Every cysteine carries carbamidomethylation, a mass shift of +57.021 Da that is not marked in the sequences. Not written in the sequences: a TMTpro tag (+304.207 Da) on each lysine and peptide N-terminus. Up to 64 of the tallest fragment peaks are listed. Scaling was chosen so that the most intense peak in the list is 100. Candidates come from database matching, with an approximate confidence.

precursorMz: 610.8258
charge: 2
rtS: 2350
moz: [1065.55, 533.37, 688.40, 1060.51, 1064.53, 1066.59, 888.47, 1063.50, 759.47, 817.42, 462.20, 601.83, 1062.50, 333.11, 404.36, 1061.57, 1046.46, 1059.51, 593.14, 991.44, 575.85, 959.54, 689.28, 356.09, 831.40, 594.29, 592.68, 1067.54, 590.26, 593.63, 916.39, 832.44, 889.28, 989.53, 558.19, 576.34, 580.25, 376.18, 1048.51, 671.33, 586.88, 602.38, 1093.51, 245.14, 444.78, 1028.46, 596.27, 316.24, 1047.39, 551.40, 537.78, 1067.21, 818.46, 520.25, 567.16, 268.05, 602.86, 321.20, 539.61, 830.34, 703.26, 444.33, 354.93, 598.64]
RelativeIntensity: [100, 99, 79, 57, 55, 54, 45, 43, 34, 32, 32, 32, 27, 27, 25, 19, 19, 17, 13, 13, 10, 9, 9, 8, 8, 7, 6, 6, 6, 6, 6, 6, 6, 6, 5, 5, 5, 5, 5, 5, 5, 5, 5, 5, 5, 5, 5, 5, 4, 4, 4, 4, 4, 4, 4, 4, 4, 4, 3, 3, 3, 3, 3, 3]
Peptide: VEPEEASR - firm
PTMs: only the fixed ones
Precursor error: +0.1 ppm
Explained intensity: 45%
Bond coverage: 6 of 7
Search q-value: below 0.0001
Precursor neutral mass: 1219.637 Da
Fragment assignments:
ion	m/z
y2-NH3	245.14
y3-NH3	316.24
y3	333.11
b1	404.36
y4-H2O	444.33
y4	462.20
b2	533.37
prec-H2O²⁺	601.83
y6-NH3	671.33
y6	688.40
y6 isotope	689.28
b4	759.47
y7	817.42
y7 isotope	818.46
b5	888.47
b5 isotope	889.28
b6	959.54
b7	1046.46
b7 isotope	1047.39

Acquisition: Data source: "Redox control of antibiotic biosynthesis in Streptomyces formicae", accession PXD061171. Origin (species): Streptomyces formicae. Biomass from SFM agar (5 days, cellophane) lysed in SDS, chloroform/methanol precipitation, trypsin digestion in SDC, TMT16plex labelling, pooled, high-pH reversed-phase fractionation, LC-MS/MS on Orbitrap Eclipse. Sample conditions: material: whole-cell biomass; medium: SFM agar; time: 5 days growth. For digestion, trypsin was used. Instrument and fragmentation method: Orbitrap Eclipse, CID. Expect fragment mass errors of up to 0.5 m/z.